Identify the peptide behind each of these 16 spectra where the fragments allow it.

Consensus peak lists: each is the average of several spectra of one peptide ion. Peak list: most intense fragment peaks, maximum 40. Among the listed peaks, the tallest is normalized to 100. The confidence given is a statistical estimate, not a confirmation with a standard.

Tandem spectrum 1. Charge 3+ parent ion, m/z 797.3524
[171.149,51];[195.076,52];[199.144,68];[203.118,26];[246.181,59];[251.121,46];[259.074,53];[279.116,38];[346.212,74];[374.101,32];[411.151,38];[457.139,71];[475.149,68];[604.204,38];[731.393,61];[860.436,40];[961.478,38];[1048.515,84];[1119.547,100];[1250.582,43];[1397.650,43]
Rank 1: Q[Gln->pyro-Glu]M[Oxidation]DTFIDHDRDMTFSYAAVK
How sure: 0.60
Peak assignments: {"457.139": "b4-18", "475.149": "b4", "246.181": "y2", "259.074": "b2", "195.076": "b2-64", "411.151": "b4-64", "604.204": "b5-18", "374.101": "b3"}

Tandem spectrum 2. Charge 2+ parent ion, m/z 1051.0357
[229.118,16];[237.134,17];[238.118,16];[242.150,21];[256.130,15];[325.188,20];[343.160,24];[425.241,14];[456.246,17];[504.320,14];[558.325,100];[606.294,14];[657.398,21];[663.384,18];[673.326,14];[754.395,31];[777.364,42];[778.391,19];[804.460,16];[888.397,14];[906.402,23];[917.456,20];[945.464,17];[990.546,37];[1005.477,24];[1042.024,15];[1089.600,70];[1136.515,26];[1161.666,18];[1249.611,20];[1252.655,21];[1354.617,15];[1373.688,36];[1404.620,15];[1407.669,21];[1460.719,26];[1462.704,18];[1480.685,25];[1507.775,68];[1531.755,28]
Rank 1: QLTVEYDYVWFVPSGAVK
How sure: 0.90
Calculated mass: 2100.0568 Da
Taxon: Escherichia coli
Order taken from the database: Q1-L2, T3-D7, P13-K18
Peak assignments: {"558.325": "y6", "1089.600": "y10", "990.546": "y9", "242.150": "b2", "1252.655": "y11", "657.398": "y7", "325.188": "b3-18", "804.460": "y8", "1042.024": "p-18(2+)", "425.241": "b4-17"}

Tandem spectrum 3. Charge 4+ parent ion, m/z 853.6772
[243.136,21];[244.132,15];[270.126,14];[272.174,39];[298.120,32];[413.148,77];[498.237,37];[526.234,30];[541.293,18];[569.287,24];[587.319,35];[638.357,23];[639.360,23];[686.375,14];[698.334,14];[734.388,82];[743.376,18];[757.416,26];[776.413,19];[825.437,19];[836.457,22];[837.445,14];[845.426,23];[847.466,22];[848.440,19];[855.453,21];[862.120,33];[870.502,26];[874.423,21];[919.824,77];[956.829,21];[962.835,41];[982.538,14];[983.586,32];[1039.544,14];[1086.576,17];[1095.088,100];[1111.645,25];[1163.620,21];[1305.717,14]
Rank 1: Q[Gln->pyro-Glu]WDLEGVQFHPESILSEQGHQLLANFLHR
How sure: 0.90
Calculated mass: 3410.6796 Da
Taxon: Escherichia coli
Order taken from the database: Q1-W2, G6-F9, P11-L15, S16-Q18, G19-H20, N25-R29
Peak assignments: {"1095.088": "y19(2+)", "413.148": "b3", "919.824": "y24(3+)", "962.835": "y25(3+)", "498.237": "a4", "298.120": "b2", "983.586": "y8", "526.234": "b4", "870.502": "y7", "757.416": "y6", "1111.645": "y9", "1163.620": "y20(2+)", "243.136": "int(LE)", "825.437": "y14(2+)", "1086.576": "y19-17(2+)", "686.375": "y5", "1305.717": "y11", "270.126": "a2"}

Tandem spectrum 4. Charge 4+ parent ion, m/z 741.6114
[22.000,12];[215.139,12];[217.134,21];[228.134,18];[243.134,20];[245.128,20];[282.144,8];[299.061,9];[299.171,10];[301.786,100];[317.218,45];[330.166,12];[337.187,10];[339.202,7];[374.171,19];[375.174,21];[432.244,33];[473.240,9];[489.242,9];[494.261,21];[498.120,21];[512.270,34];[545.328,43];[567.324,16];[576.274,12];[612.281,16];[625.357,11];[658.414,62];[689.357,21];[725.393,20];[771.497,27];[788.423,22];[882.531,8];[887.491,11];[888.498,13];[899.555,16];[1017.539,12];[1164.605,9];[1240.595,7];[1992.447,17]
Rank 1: QVAMAEHLIEC[Carbamidomethyl]DDHDTAQQIIIDGLK
How sure: 0.90
Calculated mass: 2962.4165 Da
Taxon: Escherichia coli
Order taken from the database: Q1-V2, M4-Q18, G24-K26
Peak assignments: {"658.414": "y6", "317.218": "y3", "545.328": "y5", "432.244": "y4", "771.497": "y7", "375.174": "b7-18(2+)", "228.134": "b2", "899.555": "y8", "612.281": "b6-18", "299.171": "b3", "282.144": "b3-17", "882.531": "y8-17"}

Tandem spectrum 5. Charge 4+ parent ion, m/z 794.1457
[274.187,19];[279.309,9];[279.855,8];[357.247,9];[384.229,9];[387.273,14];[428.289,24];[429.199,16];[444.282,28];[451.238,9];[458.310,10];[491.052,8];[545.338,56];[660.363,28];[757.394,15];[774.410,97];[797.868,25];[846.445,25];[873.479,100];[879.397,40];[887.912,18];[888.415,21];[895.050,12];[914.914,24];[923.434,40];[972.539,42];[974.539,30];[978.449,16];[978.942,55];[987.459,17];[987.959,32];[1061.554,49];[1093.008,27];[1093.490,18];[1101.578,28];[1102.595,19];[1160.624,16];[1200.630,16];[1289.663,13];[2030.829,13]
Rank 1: QLGGHVEASNEREFGYAQVEVVNDSALVR
How sure: 0.90
Calculated mass: 3172.5538 Da
Taxon: Escherichia coli
Order taken from the database: Q1-Y16, V28-R29
Peak assignments: {"873.479": "y8", "774.410": "y7", "545.338": "y5", "978.942": "b18-17(2+)", "972.539": "y9", "923.434": "b17(2+)", "987.959": "b18(2+) M+1", "660.363": "y6", "1101.578": "y10", "1093.008": "b20-17(2+)", "797.868": "b15-17(2+)", "914.914": "b17-17(2+)", "888.415": "b16(2+) M+1", "274.187": "y2", "1102.595": "y10 M+1", "887.912": "b16(2+)", "987.459": "b18(2+)", "1200.630": "y11", "978.449": "b18-18(2+)", "757.394": "y7-17", "387.273": "y3", "458.310": "y4"}

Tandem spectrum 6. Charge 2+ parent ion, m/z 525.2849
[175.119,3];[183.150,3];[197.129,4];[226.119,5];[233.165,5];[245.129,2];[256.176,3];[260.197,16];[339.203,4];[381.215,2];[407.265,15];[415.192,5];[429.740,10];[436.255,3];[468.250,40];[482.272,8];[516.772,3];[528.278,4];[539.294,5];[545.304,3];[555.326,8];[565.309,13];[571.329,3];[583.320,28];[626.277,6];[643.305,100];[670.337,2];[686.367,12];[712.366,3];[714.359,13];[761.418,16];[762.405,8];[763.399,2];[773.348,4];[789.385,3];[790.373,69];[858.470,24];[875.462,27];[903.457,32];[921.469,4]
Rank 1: REELDFLK
How sure: 0.99
Calculated mass: 1048.5553 Da
Taxon: Escherichia coli
Order taken from the database: R1-E3
Peak assignments: {"643.305": "b5", "790.373": "b6", "903.457": "b7", "875.462": "a7", "260.197": "y2", "407.265": "y3", "626.277": "b5-17", "415.192": "b3", "528.278": "b4", "773.348": "b6-17", "516.772": "p-17(2+)"}

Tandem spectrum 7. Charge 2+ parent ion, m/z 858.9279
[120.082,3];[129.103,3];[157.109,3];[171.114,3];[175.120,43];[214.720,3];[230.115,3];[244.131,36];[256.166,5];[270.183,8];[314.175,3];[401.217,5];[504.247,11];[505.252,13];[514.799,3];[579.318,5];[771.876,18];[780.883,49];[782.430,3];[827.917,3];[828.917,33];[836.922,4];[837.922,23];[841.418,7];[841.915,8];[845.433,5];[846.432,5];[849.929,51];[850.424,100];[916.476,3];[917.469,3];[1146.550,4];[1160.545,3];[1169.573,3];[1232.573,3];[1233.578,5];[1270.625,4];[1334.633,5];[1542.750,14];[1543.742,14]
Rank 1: Q[Gln->pyro-Glu]ATFEEMIARRPER
How sure: 0.90
Calculated mass: 1715.8413 Da
Taxon: Escherichia coli
Order taken from the database: Q1-E5, M7-R10, P12-E13
Peak assignments: {"850.424": "p-17(2+)", "849.929": "p-18(2+)", "175.120": "y1", "771.876": "b13(2+)", "1543.742": "b13 M+1", "1542.750": "b13", "579.318": "y9(2+)", "401.217": "y3", "514.799": "y8(2+)", "157.109": "y1-18", "1160.545": "b10", "120.082": "Imm-F"}

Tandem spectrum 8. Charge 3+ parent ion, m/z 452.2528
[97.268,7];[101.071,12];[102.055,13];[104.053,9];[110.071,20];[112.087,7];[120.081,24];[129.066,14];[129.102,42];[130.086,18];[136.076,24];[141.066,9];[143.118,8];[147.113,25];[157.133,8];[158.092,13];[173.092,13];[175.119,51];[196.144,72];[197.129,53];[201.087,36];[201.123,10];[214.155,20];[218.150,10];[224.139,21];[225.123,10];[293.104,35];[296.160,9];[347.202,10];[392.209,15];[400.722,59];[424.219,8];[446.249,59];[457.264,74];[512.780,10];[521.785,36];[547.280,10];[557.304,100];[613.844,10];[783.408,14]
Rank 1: QLAELPRAETAR
How sure: 0.99
Calculated mass: 1353.7365 Da
Taxon: Escherichia coli
Order taken from the database: P6-R7, A8-E9, T10-A11
Peak assignments: {"557.304": "y10(2+)", "457.264": "y8(2+)", "400.722": "y7(2+)", "446.249": "p-18(3+)", "175.119": "y1", "201.087": "int(AE)", "521.785": "y9(2+)", "224.139": "b2-18", "214.155": "a2", "392.209": "y7-17(2+)", "783.408": "y7-17", "102.055": "Imm-E", "158.092": "y1-17", "173.092": "int(TA)", "101.071": "a1", "547.280": "y5", "347.202": "y3", "613.844": "y11(2+)", "512.780": "y9-18(2+)", "225.123": "b2-17", "296.160": "b3-17", "424.219": "b4-18", "112.087": "Imm-R-17"}

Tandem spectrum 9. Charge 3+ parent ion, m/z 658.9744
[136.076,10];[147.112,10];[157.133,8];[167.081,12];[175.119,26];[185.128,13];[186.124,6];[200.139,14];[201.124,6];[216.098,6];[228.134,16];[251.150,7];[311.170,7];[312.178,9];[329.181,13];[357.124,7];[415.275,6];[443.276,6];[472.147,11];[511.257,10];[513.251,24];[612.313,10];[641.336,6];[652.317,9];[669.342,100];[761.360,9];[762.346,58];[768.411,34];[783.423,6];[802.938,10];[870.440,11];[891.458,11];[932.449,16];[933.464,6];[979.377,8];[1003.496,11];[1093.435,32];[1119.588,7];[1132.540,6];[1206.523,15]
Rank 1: Q[Gln->pyro-Glu]MNDEIHQN[Deamidated]LVGVSNHR
How sure: 0.90
Other contenders: Q[Gln->pyro-Glu]MN[Deamidated]DEIHQNLVGVSNHR 0.05
Calculated mass: 1973.9014 Da
Taxon: Escherichia coli
Order taken from the database: M2-N3, E5-Q8, N9-L10, S14-N15
Peak assignments (best match): {"669.342": "y6", "768.411": "y7", "175.119": "y1", "513.251": "y4", "932.449": "y16(2+)", "472.147": "b4", "612.313": "y5", "312.178": "y2", "652.317": "y6-17", "979.377": "b8", "357.124": "b3", "251.150": "int(IH)"}

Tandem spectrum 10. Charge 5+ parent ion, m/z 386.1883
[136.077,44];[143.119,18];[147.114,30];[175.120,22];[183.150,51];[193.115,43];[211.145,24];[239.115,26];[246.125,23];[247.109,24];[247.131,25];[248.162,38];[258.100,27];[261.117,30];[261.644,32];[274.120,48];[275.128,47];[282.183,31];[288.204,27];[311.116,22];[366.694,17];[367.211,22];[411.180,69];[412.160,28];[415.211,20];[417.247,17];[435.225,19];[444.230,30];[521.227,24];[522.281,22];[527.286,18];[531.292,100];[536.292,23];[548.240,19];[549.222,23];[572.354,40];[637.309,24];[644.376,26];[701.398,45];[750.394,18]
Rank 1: QY[Phospho]HHPLAIHLDHHTK
How sure: 0.99
Calculated mass: 1925.9050 Da
Taxon: Escherichia coli
Order taken from the database: Q1-L6, A7-I8
Peak assignments: {"136.077": "Imm-Y", "193.115": "y3(2+)", "248.162": "y2", "261.644": "y4(2+)", "282.183": "int(PLA)", "147.114": "y1", "444.230": "y7(2+)", "637.309": "y5", "536.292": "y9(2+)", "522.281": "y4", "367.211": "y3-18", "435.225": "y7-18(2+)", "750.394": "y6", "527.286": "y9-18(2+)", "366.694": "y6-18(2+)"}

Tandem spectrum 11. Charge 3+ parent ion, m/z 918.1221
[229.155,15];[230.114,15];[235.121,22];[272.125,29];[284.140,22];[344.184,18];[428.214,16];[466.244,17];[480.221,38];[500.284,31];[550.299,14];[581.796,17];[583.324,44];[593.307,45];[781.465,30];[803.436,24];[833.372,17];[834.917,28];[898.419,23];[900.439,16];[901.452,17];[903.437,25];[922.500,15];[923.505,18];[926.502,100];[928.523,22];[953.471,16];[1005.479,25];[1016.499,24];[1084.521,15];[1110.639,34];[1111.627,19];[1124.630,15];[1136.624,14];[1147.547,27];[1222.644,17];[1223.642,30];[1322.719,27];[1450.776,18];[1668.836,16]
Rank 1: Q[Gln->pyro-Glu]VPWVQPHEPPVGDIHSGYWELAK
How sure: 0.60
Peak assignments: {"593.307": "b5", "834.917": "y15(2+)", "1016.499": "y18(2+)", "953.471": "y8", "900.439": "b16(2+)", "1668.836": "y15", "1084.521": "b9"}

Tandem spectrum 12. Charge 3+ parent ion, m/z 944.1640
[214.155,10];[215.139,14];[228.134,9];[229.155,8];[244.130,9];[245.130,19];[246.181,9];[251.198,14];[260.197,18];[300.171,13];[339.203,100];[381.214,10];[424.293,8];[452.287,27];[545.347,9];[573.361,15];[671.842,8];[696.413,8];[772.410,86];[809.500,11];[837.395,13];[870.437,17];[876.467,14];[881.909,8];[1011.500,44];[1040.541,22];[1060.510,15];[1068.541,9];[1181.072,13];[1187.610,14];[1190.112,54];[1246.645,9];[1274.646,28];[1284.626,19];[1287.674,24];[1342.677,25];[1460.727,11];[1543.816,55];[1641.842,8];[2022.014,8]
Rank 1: PIQLPFIPHEDPRIWDSTDALELK
How sure: 0.90
Calculated mass: 2829.4701 Da
Taxon: Escherichia coli
Order taken from the database: P1-Q3, P5-F6, P8-D11, P12-D16, S17-D19, A20-E22, L23-K24
Peak assignments: {"339.203": "b3", "772.410": "y13(2+)", "1543.816": "y13", "1190.112": "y20(2+)", "1011.500": "y17(2+)", "452.287": "b4", "1287.674": "b11", "245.130": "int(PF)", "260.197": "y2", "573.361": "y5", "876.467": "y8", "300.171": "int(IW)", "809.500": "b7", "1246.645": "y21(2+)", "424.293": "a4", "696.413": "b6"}

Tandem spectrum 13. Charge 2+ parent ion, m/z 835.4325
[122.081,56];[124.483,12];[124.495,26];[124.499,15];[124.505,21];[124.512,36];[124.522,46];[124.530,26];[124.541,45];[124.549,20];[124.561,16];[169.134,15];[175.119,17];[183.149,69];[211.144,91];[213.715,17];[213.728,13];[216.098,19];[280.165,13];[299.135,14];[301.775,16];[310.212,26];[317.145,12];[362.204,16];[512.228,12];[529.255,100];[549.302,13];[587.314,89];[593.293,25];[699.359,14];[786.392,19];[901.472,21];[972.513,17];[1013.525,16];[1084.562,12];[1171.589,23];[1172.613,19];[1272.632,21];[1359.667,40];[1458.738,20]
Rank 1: PLVSTSAN[Deamidated]LSGLPPC[Carbamidomethyl]R
How sure: 0.90
Calculated mass: 1668.8505 Da
Taxon: Escherichia coli
Order taken from the database: P1-L2, S4-L9, G11-L12, P13-C15
Peak assignments: {"529.255": "y4", "211.144": "b2", "183.149": "a2", "310.212": "b3", "786.392": "y7", "175.119": "y1", "699.359": "y6", "512.228": "y4-17"}

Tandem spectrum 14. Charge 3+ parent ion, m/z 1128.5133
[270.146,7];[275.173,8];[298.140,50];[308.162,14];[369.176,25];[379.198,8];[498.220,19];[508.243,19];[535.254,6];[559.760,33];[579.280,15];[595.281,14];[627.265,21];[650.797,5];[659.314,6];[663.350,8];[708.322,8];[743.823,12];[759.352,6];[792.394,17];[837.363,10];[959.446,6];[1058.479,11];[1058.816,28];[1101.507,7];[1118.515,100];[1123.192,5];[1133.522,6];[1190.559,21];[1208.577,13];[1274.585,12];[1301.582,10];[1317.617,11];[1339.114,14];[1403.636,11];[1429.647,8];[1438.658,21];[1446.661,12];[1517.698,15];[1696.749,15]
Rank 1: Q[Gln->pyro-Glu]VPAEAEEMGGEKVEEVAAEQAPNDEKEMGAK
How sure: 0.99
Calculated mass: 3382.5181 Da
Taxon: Escherichia coli
Order taken from the database: Q1-V2, G10-V14, V17-A18, P23-D25, E28-M29, G30-K32
Peak assignments: {"1118.515": "y10", "298.140": "int(PAE)", "559.760": "y10(2+)", "1058.816": "y30(3+) M+1", "369.176": "int(PAEA)", "1438.658": "b14", "627.265": "int(PAEAEE)", "498.220": "int(PAEAE)", "508.243": "b5", "792.394": "y7", "579.280": "b6", "1696.749": "b16", "1517.698": "y14", "595.281": "y11(2+)", "308.162": "b3", "1208.577": "y23(2+)", "1446.661": "y13", "1058.479": "y30(3+)", "1317.617": "y12", "837.363": "b8", "708.322": "b7", "1429.647": "y13-17", "379.198": "b4", "663.350": "y6", "275.173": "y3", "1101.507": "y10-17", "1133.522": "b22(2+)", "759.352": "y14(2+)", "659.314": "y12(2+)", "535.254": "y5", "650.797": "y12-17(2+)"}

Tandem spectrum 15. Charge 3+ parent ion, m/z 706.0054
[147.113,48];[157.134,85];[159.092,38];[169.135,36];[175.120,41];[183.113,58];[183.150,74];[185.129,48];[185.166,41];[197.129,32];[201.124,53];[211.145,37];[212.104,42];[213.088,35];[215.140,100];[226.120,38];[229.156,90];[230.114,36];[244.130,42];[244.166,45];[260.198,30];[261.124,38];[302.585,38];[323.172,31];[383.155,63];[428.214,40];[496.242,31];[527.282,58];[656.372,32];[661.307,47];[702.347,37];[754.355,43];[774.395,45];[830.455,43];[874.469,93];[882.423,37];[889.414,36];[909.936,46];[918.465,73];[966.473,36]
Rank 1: Q[Gln->pyro-Glu]VDGLIVASSMLHDNDYQK
How sure: 0.60
Peak assignments: {"383.155": "b4", "183.113": "a2", "147.113": "y1", "754.355": "y13(2+)", "496.242": "b5"}

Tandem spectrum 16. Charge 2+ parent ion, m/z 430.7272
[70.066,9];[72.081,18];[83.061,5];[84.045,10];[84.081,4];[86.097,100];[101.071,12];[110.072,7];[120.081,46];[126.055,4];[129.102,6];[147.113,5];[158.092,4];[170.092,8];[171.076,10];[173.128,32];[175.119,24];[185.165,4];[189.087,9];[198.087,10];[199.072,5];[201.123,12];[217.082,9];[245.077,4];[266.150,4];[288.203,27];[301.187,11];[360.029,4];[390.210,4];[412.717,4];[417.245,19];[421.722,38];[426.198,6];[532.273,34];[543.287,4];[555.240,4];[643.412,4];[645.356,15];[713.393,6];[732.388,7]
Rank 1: QSLDELR
How sure: 0.99
Calculated mass: 859.4399 Da
Taxon: Escherichia coli
Order taken from the database: none
Peak assignments: {"86.097": "Imm-L/I", "421.722": "p-18(2+)", "532.273": "y4", "173.128": "int(SL-28)", "288.203": "y2", "175.119": "y1", "417.245": "y3", "645.356": "y5", "201.123": "int(SL)", "101.071": "a1", "301.187": "a3", "84.045": "Imm-E-18", "198.087": "b2-18", "217.082": "int(DE-28)", "732.388": "y6", "426.198": "b4-18", "199.072": "b2-17", "245.077": "int(DE)", "158.092": "y1-17", "555.240": "b5-18"}

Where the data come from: The origin of the sample is Escherichia coli. Note that fragmentation was by HCD.